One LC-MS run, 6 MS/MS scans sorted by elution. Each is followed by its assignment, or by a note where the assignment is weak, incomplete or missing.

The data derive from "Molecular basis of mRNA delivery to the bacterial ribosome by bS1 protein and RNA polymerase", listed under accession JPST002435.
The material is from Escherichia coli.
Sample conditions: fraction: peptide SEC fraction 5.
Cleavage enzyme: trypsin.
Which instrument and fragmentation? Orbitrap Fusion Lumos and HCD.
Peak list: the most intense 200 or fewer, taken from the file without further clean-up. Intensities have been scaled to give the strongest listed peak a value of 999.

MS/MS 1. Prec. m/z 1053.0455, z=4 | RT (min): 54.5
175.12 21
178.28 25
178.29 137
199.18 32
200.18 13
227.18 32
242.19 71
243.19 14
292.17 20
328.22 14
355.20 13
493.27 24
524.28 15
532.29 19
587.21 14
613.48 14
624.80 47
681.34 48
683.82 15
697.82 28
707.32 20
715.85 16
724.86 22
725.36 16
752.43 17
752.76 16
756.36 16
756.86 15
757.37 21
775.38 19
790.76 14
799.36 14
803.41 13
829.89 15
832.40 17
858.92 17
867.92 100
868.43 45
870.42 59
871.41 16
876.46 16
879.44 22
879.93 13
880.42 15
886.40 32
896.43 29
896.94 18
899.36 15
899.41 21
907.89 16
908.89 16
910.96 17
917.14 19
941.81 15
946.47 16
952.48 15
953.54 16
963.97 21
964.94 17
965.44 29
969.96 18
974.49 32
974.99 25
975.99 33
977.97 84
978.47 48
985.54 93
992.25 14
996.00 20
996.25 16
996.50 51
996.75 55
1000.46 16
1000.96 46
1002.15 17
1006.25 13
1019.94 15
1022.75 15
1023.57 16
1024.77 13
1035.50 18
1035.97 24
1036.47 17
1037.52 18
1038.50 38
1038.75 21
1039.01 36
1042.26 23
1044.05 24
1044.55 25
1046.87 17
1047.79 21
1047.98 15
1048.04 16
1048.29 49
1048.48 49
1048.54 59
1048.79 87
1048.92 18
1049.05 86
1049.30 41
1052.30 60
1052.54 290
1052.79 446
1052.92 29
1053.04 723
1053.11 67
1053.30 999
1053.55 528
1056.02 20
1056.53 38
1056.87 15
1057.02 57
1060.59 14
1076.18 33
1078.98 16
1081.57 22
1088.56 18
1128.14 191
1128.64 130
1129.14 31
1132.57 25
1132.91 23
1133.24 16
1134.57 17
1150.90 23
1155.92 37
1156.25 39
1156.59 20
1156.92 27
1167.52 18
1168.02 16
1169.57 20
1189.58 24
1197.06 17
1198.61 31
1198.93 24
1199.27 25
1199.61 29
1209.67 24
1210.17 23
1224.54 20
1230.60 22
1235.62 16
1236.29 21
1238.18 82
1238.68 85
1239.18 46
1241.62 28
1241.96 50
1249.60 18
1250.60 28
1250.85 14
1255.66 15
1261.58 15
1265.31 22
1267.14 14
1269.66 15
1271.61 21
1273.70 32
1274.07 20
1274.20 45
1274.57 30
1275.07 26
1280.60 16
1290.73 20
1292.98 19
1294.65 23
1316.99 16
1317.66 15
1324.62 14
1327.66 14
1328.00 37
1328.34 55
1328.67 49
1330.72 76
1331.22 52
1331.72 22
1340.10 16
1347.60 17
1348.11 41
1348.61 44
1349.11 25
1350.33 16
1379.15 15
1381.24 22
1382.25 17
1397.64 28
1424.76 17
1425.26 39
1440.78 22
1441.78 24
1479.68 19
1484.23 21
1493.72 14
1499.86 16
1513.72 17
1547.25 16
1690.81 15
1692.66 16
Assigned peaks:
1499.86 y15
1128.14 y22++
752.43 y22+++
1209.67 y23++ +Y
1238.18 y24++ +G
1273.70 y25++ +A
1330.72 y26++ +N
1381.24 y27++ +T
1424.76 y28++ +S
1024.77 y39++++
624.80 b11++
681.34 b12++ +L
724.86 b13++ +S
775.38 b14++ +T
832.40 b15++ +N
867.92 b16++ +A
896.43 b17++ +G
977.97 b18++ +Y
1513.72 b29++
715.85 b13-H2O++
858.92 b16-H2O++
1048.54 parent-H2O++++
1048.79 parent-NH3++++
725.36 b13++ isotope
752.76 y22+++ isotope
868.43 b16++ isotope
896.94 b17++ isotope
978.47 b18++ isotope
1049.05 parent-NH3++++ isotope
1049.30 parent-NH3++++ 2nd isotope
1128.64 y22++ isotope
1129.14 y22++ 2nd isotope
1210.17 y23++ isotope
1238.68 y24++ isotope
1239.18 y24++ 2nd isotope
1274.20 y25++ isotope
1331.22 y26++ isotope
1331.72 y26++ 2nd isotope
1425.26 y28++ isotope
Sequence: ISEETHHALTELSTNAGYPITE[+14.0157]TLSGSGDLGQVLVDAIKK
How sure: very low
Lower-ranked matches: ISEETHHALTELSTNAGYPITETLSGSGD[+14.0157]LGQVLVDAIKK, very low
Too few site-determining ions to place the modification firmly.

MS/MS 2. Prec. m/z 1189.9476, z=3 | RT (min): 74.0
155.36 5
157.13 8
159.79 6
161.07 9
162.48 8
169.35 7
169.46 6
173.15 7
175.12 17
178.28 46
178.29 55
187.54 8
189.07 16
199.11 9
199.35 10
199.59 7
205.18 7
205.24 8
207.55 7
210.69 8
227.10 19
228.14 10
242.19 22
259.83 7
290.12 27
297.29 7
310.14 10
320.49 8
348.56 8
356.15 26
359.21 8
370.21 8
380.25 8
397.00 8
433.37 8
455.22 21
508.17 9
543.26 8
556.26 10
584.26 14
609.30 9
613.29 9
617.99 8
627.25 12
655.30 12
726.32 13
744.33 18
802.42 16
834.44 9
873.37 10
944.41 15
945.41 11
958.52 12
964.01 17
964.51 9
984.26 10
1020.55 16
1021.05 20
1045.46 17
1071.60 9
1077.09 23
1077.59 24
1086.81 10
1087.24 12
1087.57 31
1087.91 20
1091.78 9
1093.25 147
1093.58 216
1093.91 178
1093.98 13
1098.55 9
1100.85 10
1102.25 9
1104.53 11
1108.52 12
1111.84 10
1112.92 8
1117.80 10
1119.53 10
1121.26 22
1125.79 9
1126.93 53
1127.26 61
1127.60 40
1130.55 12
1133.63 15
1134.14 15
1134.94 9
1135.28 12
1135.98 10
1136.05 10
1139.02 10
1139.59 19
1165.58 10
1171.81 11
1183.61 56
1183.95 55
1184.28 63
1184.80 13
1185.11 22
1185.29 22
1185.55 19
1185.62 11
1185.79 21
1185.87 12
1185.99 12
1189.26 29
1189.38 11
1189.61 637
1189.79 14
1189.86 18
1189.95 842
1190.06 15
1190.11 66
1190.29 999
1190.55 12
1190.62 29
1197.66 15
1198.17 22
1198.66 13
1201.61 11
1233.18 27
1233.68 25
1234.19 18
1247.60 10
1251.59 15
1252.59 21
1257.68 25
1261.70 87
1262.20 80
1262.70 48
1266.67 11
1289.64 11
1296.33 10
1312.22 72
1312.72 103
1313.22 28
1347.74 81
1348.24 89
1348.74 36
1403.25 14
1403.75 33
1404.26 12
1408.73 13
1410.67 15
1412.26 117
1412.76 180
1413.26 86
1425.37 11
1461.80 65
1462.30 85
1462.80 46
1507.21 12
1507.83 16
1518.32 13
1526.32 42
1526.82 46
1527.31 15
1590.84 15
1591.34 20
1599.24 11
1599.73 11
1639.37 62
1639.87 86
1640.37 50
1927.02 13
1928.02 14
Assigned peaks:
802.42 y7
958.52 y8 +R
1071.60 y9 +L
1257.68 y10 +W
1507.83 y12 +HL
1927.02 y16
964.01 y16++
1020.55 y17++ +L
1077.09 y18++ +I
1133.63 y19++ +I
1197.66 y20++ +Q
1233.18 y21++ +A
1261.70 y22++ +G
1312.22 y23++ +T
1347.74 y24++ +A
1412.26 y25++ +E
1461.80 y26++ +V
1526.32 y27++ +E
1590.84 y28++ +E
1639.37 y29++ +P
1093.25 y29+++
1126.93 y30+++ +T
189.07 b2 +GM
290.12 b3 +T
744.33 b7
873.37 b8 +E
944.41 b9 +A
1045.46 b10 +T
1403.25 y25-H2O++
1403.75 y25-NH3++
627.25 b6-H2O
726.32 b7-H2O
161.07 a2
1183.61 parent-H2O+++
1189.61 parent+++
199.11 int(TP)
227.10 int(PE)
356.15 int(PEE)
370.21 int(GAQI)
455.22 int(PEEV)
584.26 int(PEEVE)
655.30 int(PEEVEA)
945.41 b9 isotope
964.51 y16++ isotope
1021.05 y17++ isotope
1077.59 y18++ isotope
1093.58 y29+++ isotope
1093.91 y29+++ 2nd isotope
1127.26 y30+++ isotope
1127.60 y30+++ 2nd isotope
1134.14 y19++ isotope
1183.95 parent-H2O+++ isotope
1184.28 parent-H2O+++ 2nd isotope
1189.95 parent+++ isotope
1190.29 parent+++ 2nd isotope
1190.62 parent+++ 3rd isotope
1198.17 y20++ isotope
1198.66 y20++ 2nd isotope
1233.68 y21++ isotope
1234.19 y21++ 2nd isotope
1262.20 y22++ isotope
1262.70 y22++ 2nd isotope
1312.72 y23++ isotope
1313.22 y23++ 2nd isotope
1348.24 y24++ isotope
1348.74 y24++ 2nd isotope
1404.26 y25-NH3++ isotope
1412.76 y25++ isotope
1413.26 y25++ 2nd isotope
1462.30 y26++ isotope
1462.80 y26++ 2nd isotope
1526.82 y27++ isotope
1527.31 y27++ 2nd isotope
1591.34 y28++ isotope
1639.87 y29++ isotope
1640.37 y29++ 2nd isotope
1928.02 y16 isotope
Sequence: GMTPEEVEATGAQIILGNTFHLWLRPGQEIMK via the M+1 peak
How sure: high
Modified residues: none
Formula: C159H252N42O47S2
Calculated monoisotopic mass: 3565.8061 Da
Share of listed intensity explained: 83%

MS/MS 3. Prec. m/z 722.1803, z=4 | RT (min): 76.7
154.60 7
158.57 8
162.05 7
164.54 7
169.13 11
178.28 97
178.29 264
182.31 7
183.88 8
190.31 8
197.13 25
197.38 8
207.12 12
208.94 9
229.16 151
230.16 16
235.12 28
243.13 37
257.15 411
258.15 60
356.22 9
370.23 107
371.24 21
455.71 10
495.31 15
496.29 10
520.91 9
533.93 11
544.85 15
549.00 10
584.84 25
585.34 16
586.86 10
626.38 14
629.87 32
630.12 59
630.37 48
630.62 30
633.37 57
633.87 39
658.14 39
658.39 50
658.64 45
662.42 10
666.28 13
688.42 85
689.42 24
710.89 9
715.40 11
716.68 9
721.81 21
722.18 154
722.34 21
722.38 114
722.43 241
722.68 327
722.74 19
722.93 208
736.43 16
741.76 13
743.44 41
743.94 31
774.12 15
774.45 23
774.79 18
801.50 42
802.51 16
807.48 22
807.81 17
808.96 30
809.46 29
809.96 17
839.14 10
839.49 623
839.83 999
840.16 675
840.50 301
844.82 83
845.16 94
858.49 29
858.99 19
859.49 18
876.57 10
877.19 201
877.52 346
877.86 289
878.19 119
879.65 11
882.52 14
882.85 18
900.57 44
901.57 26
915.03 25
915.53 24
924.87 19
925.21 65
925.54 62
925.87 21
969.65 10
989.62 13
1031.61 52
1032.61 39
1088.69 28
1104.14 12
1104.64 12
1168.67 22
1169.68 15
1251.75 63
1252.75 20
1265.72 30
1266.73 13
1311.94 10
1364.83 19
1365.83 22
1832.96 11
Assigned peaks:
688.42 y6
801.50 y7 +I
900.57 y8 +V
1031.61 y9 +M
1168.67 y10 +H
584.84 y10++
1265.72 y11 +P
633.37 y11++
1104.14 y19++
736.43 y19+++
774.12 y20+++ +L
839.49 y22+++ +PV
629.87 y22++++
877.19 y23+++ +I
658.14 y23++++
924.87 y24+++ +E[+14.0157]
257.15 b2 +IE[+14.0157]
370.23 b3 +I
229.16 a2
722.18 parent++++
169.13 int(PV-CO)
197.13 int(PV)
207.12 int(PH-CO)
235.12 int(PH)
230.16 a2 isotope
258.15 b2 isotope
371.24 b3 isotope
585.34 y10++ isotope
630.12 y22++++ isotope
630.37 y22++++ 2nd isotope
630.62 y22++++ 3rd isotope
633.87 y11++ isotope
658.39 y23++++ isotope
658.64 y23++++ 2nd isotope
689.42 y6 isotope
722.43 parent++++ isotope
722.68 parent++++ 2nd isotope
722.93 parent++++ 3rd isotope
774.45 y20+++ isotope
774.79 y20+++ 2nd isotope
802.51 y7 isotope
839.83 y22+++ isotope
840.16 y22+++ 2nd isotope
840.50 y22+++ 3rd isotope
877.52 y23+++ isotope
877.86 y23+++ 2nd isotope
878.19 y23+++ 3rd isotope
901.57 y8 isotope
1032.61 y9 isotope
1104.64 y19++ isotope
1169.68 y10 isotope
1266.73 y11 isotope
Sequence: IE[+14.0157]IPVLPLRDVVVYPHMVIPLFVGR
How sure: low

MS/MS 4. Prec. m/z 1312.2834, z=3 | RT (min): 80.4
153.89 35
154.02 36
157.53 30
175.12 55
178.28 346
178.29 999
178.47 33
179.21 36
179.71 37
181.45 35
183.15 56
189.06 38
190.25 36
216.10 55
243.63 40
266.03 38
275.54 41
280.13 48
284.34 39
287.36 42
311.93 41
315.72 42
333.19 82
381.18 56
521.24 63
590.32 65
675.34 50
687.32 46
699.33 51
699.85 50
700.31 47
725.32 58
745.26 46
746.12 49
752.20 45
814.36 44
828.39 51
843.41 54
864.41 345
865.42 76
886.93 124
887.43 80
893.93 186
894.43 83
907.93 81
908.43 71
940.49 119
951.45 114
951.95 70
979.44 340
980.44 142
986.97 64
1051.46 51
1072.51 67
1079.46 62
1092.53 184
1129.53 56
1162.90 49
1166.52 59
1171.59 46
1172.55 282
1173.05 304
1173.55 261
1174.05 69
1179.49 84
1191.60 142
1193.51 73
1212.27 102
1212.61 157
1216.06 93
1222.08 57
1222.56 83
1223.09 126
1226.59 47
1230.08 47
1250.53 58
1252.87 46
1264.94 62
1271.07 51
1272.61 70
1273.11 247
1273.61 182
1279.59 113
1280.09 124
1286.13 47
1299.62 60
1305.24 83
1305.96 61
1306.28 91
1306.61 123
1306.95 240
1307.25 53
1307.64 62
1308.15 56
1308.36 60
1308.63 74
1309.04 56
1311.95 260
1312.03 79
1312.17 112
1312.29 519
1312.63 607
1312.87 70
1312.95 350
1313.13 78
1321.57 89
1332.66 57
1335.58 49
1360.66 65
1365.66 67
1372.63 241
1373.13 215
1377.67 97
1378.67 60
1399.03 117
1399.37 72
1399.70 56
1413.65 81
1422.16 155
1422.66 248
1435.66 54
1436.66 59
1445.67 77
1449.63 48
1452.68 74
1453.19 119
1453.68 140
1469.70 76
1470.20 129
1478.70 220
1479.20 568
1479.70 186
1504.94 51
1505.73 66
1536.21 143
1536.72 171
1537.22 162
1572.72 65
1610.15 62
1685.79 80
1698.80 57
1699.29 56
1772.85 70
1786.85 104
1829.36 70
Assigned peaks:
280.13 y2 +NF
381.18 y3 +T
864.41 y8
979.44 y9 +D
1092.53 y10 +I
1191.60 y11 +V
1377.67 y12 +W
1505.73 y13 +Q
940.49 b8
1299.62 b11 +TEE
1572.72 b14 +SGE
1685.79 b15 +L
843.41 b15++
907.93 b16++ +E
986.97 b18++ +GT
1279.59 b23++
1372.63 b24++ +W
1422.16 b25++ +V
1478.70 b26++ +I
1536.21 b27++ +D
1698.80 b30++ +PLD
521.24 y5-H2O
1360.66 y12-NH3
1271.07 b23-NH3++
1413.65 b25-NH3++
1469.70 b26-H2O++
865.42 y8 isotope
908.43 b16++ isotope
980.44 y9 isotope
1280.09 b23++ isotope
1373.13 b24++ isotope
1378.67 y12 isotope
1422.66 b25++ isotope
1470.20 b26-H2O++ isotope
1479.20 b26++ isotope
1479.70 b26++ 2nd isotope
1536.72 b27++ isotope
1537.22 b27++ 2nd isotope
1699.29 b30++ isotope
Sequence: SYPQHTIITEESGELEGTDQDVQWVIDPLDGTTNF
How sure: fairly high
Modified residues: none
Formula: C172H256N42O64
Calculated monoisotopic mass: 3933.8069 Da
Mass error: +5.5 ppm
Share of listed intensity explained: 33%
Peptide ends: one end was not made by the enzyme

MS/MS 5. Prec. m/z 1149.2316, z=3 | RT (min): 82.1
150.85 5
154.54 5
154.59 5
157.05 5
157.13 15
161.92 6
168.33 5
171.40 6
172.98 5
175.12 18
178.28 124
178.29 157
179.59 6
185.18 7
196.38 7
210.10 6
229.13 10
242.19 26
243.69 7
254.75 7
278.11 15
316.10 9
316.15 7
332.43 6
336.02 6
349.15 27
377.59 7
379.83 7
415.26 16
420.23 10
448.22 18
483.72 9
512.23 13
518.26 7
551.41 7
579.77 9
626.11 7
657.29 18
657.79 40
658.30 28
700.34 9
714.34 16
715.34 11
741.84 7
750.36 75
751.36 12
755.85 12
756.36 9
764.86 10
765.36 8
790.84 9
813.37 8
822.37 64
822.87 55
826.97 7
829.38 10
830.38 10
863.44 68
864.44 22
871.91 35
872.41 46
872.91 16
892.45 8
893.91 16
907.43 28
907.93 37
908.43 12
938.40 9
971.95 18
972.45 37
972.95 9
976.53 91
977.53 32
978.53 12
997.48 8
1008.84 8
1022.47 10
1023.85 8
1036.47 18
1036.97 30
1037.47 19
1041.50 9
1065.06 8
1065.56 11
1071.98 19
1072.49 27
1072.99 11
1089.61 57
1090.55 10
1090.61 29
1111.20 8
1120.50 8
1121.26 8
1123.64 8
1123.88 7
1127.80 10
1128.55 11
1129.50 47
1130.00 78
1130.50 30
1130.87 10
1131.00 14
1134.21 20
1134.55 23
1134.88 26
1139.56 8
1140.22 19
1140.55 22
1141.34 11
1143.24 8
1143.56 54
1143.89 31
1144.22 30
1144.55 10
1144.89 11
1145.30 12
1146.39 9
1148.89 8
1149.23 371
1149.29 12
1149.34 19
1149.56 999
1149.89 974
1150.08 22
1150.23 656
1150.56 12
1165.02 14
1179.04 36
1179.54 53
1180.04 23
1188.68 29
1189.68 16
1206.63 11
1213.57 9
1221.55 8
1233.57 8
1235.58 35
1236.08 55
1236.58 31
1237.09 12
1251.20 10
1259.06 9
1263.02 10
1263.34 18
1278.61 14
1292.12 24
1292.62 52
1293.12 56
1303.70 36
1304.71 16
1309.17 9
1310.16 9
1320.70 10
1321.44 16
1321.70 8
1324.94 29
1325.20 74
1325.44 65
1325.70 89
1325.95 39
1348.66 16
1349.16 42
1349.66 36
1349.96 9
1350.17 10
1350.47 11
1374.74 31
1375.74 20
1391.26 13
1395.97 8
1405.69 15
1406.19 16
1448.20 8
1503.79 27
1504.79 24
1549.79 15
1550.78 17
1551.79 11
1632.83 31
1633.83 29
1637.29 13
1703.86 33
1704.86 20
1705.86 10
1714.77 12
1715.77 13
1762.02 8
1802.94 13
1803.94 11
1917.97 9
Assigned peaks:
175.12 y1 +R
750.36 y6
863.44 y7 +L
976.53 y8 +L
1089.61 y9 +L
1188.68 y10 +V
1303.70 y11 +D
1374.74 y12 +A
1503.79 y13 +E
1632.83 y14 +E
1703.86 y15 +A
1802.94 y16 +V
1917.97 y17 +D
316.10 b3 +M[+15.9949]AD[-18.0106]
657.29 b6 +LLD
829.38 b8 +AT
483.72 b9++ +H
512.23 b10++ +G
657.79 b12++ +YQ
714.34 b13++ +L
764.86 b14++ +T
822.37 b15++ +D
871.91 b16++ +V
907.43 b17++ +A
971.95 b18++ +E
1036.47 b19++ +E
1071.98 b20++ +A
1129.50 b21++ +D
1179.04 b22++ +V
1235.58 b23++ +L
1292.12 b24++ +L
1348.66 b25++ +L
1405.69 b26++ +N
755.85 b14-H2O++
813.37 b15-H2O++
1120.50 b21-H2O++
1143.56 parent-NH3+++
1149.23 parent+++
316.15 int(TDV)
349.15 int(GYQ)
658.30 b12++ isotope
751.36 y6 isotope
756.36 b14-H2O++ isotope
765.36 b14++ isotope
822.87 b15++ isotope
830.38 b8 isotope
864.44 y7 isotope
872.41 b16++ isotope
872.91 b16++ 2nd isotope
907.93 b17++ isotope
908.43 b17++ 2nd isotope
972.45 b18++ isotope
972.95 b18++ 2nd isotope
977.53 y8 isotope
978.53 y8 2nd isotope
1036.97 b19++ isotope
1037.47 b19++ 2nd isotope
1072.49 b20++ isotope
1072.99 b20++ 2nd isotope
1090.61 y9 isotope
1130.00 b21++ isotope
1130.50 b21++ 2nd isotope
1131.00 b21++ 3rd isotope
1143.89 parent-NH3+++ isotope
1144.22 parent-NH3+++ 2nd isotope
1144.55 parent-NH3+++ 3rd isotope
1149.56 parent+++ isotope
1149.89 parent+++ 2nd isotope
1150.23 parent+++ 3rd isotope
1179.54 b22++ isotope
1180.04 b22++ 2nd isotope
1189.68 y10 isotope
1236.08 b23++ isotope
1236.58 b23++ 2nd isotope
1237.09 b23++ 3rd isotope
1292.62 b24++ isotope
1293.12 b24++ 2nd isotope
1304.71 y11 isotope
1349.16 b25++ isotope
1349.66 b25++ 2nd isotope
1350.17 b25++ 3rd isotope
1375.74 y12 isotope
1406.19 b26++ isotope
1504.79 y13 isotope
1633.83 y14 isotope
1704.86 y15 isotope
1705.86 y15 2nd isotope
1803.94 y16 isotope
Sequence: M[+15.9949]AD[-18.0106]LLDATHGYQLTDVAEEADVLLLNTC[+57.0215]SIR
How sure: low
Lower-ranked matches: M[+15.9949]ADLLD[-18.0106]ATHGYQLTDVAEEADVLLLNTC[+57.0215]SIR, very low; M[+15.9949]ADLLDAT[-18.0106]HGYQLTDVAEEADVLLLNTC[+57.0215]SIR, very low
Too few site-determining ions to place the modification firmly.

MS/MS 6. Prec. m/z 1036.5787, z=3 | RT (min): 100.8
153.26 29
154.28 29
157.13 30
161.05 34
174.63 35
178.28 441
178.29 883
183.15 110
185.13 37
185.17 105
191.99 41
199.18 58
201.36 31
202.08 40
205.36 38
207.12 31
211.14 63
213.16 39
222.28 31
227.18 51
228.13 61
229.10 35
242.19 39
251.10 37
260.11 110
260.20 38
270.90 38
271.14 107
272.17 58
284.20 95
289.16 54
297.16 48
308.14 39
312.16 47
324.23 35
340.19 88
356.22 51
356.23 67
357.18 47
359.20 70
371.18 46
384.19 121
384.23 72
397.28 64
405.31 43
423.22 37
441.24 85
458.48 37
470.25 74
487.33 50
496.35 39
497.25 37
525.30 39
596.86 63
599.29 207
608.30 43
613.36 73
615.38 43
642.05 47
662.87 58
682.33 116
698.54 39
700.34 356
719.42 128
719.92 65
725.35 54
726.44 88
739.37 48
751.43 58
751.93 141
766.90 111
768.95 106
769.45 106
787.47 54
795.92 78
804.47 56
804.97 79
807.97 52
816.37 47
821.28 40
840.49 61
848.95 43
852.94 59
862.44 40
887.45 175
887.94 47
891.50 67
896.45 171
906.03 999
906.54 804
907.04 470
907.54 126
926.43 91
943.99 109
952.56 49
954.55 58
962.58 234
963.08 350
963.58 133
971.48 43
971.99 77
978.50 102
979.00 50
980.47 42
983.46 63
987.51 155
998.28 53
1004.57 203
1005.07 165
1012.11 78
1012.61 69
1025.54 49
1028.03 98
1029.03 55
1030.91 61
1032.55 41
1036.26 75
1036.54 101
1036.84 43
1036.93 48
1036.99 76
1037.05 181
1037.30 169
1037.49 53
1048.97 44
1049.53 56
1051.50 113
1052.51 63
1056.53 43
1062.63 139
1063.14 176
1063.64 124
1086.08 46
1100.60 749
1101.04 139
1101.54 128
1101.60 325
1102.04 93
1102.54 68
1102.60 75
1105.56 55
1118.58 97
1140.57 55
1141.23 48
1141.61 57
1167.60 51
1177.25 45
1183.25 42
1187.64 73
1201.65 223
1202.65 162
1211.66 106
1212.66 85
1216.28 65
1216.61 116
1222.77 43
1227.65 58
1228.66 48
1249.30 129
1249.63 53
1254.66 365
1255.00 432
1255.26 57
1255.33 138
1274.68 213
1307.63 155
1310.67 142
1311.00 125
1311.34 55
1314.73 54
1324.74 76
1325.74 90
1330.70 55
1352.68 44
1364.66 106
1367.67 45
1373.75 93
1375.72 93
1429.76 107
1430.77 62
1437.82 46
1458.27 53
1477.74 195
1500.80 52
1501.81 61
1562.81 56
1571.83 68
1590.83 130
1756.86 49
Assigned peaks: none made
Sequence: no peptide assigned